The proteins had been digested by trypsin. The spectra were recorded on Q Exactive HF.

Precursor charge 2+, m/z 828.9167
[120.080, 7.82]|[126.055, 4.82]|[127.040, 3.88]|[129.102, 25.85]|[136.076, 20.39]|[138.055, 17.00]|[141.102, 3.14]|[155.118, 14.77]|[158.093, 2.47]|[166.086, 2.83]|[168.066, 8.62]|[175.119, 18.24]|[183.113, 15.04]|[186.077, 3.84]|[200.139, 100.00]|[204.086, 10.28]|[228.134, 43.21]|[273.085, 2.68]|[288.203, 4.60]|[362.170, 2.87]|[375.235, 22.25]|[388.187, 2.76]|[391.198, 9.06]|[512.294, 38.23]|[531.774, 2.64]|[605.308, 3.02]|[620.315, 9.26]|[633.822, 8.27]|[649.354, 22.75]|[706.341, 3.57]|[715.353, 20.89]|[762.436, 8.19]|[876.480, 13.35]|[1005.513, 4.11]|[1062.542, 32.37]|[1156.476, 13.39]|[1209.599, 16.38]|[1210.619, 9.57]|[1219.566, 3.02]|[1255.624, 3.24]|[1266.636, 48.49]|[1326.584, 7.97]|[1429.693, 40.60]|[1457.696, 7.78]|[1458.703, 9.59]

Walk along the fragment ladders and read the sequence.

A neutral mass of 1655.819 Da follows from the precursor at m/z 828.9167 with charge 2+.

Series: y; read from: C-terminus; start: water plus a proton (19.018):
y1 175.119: +156.101 = R
y2 288.203: +113.084 = L/I
y3 375.235: +87.032 = S
y4 512.294: +137.059 = H
y5 649.354: +137.060 = H
y6 762.436: +113.082 = L/I
y7 876.480: +114.044 = N
y8 1005.513: +129.033 = E
y9 1062.542: +57.029 = G
y10 1209.599: +147.057 = F
y11 1266.636: +57.037 = G
y12 1429.693: +163.057 = Y
Subtract the last y ion from the whole peptide (MH+): 227.13 = a gap (could be A + R, or L/I + N, or Q + V, in either order)

b fragments, read from the N-terminus, starting with one proton (1.007):
b2 228.134: +227.127 = a gap (could be A + R, or L/I + N, or Q + V, in either order)
b3 391.198: +163.064 = Y

Together the steps give [227.127]YGFGENLHHSLR, with each open stretch written as its mass. Leu and Ile weigh the same, so both are written L.

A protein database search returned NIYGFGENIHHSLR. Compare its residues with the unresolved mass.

227.127: NI, 227.127 by calculation
The peptide's calculated mass is 1655.817 Da.

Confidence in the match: 99%
Peaks accounted for: 120.080 [imm. F], 136.076 [imm. Y], 158.093 [y1-NH3], 175.119 [y1], 200.139 [a2], 228.134 [b2], 288.203 [y2], 375.235 [y3], 391.198 [b3], 512.294 [y4], 531.774 [y9++], 605.308 [y10++], 633.822 [y11++], 649.354 [y5], 706.341 [y12-H2O++], 715.353 [y12++], 762.436 [y6], 876.480 [y7], 1005.513 [y8], 1062.542 [y9], 1209.599 [y10], 1266.636 [y11], 1429.693 [y12]